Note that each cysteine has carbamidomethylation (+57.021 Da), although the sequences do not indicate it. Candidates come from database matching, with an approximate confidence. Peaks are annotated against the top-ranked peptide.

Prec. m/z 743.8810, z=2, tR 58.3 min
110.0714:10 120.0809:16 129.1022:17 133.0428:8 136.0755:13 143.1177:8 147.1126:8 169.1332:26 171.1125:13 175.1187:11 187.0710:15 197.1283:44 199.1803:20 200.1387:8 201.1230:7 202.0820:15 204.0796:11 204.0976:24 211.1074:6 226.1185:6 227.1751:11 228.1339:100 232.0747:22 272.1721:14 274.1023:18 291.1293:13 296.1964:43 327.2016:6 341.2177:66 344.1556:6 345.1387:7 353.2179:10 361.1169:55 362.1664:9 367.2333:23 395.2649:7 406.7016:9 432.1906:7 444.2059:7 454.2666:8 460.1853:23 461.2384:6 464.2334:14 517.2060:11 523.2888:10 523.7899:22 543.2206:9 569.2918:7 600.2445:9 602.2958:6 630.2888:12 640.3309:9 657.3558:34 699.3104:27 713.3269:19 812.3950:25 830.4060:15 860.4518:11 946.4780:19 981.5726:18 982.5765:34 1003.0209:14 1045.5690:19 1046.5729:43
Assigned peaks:
204.0976,y2
291.1293,y3
362.1664,y4
461.2384,y5
657.3558,y7
232.0747,b2
361.1169,b3
460.1853,b4
517.2060,b5
630.2888,b6
830.4060,b8
187.0710,y2-NH3
274.1023,y3-NH3
344.1556,y4-H2O
345.1387,y4-NH3
444.2059,y5-NH3
640.3309,y7-NH3
713.3269,b7-H2O
812.3950,b8-H2O
133.0428,a1
204.0796,a2
432.1906,a4
602.2958,a6
296.1964,VPV internal
367.2333,PVVA internal
395.2649,VPVV internal
454.2666,PVVAS internal
Peptide candidates: {"CAEVGITVPVVASNA": "confident"}
PTMs: only the fixed ones; Elemental formula: C63H107N17O22S; Calculated mass: 1485.7497 Da; Precursor error: -1.5 ppm; Bonds covered: 10 of 14; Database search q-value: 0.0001; Protein: Oxalate oxidoreductase subunit beta (Moth_1591, Q2RI42); Protein positions: 300-314; Organism: Moorella thermoacetica; Neutral mass: 1485.747 Da; Order taken from the database: C1-A2, T7-V8, P9-V10, N14-A15

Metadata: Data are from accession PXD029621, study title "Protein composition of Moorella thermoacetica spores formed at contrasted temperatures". The sample material stems from Moorella thermoacetica ATCC 39073. Sample details: strain: ATCC 39073; material: spores; treatment: sporulation at 55 °C; medium: meat liver agar; extract: total spore protein extract. Digestion: trypsin. Fragment spectra were generated by HCD and measured on Exactive Plus.